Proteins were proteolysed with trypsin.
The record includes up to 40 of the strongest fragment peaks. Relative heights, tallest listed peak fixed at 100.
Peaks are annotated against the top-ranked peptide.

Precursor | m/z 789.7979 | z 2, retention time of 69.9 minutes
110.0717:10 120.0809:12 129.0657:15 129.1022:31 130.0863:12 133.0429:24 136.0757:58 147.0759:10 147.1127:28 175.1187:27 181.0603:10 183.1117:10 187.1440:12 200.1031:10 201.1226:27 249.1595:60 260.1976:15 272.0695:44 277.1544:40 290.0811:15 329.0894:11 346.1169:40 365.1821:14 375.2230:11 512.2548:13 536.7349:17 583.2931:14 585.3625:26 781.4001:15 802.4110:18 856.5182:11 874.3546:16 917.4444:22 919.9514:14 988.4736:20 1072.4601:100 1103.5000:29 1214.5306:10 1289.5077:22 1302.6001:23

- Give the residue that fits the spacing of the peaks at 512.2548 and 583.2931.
  A gap of 71.0383 fits alanine (A), residue mass 71.0371.

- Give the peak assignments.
  120.0809 = F immonium | 129.1022 = y1-H2O | 130.0863 = y1-NH3 | 133.0429 = C(cam) immonium | 147.1127 = y1 | 272.0695 = b2-H2O | 290.0811 = b2 | 329.0894 = b3-H2O | 365.1821 = y3 | 512.2548 = y4 | 536.7349 = y9++ | 583.2931 = y5 | 874.3546 = y7 | 1072.4601 = y9 | 1289.5077 = y11

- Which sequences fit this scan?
  EC[Carbamidomethyl]GC[Carbamidomethyl]PTC[Carbamidomethyl]MAFSMK
Reliability: 99%
Competing matches: -
Looks chimeric with: LYAQDADGC[Carbamidomethyl]PIDIK [z=2] - 260.1976 = y2 | 277.1544 = b2 | 375.2230 = y3 | 585.3625 = y5 | 802.4110 = y7 | 917.4444 = y8 | 988.4736 = y9 | 1103.5000 = y10 | 1302.6001 = y12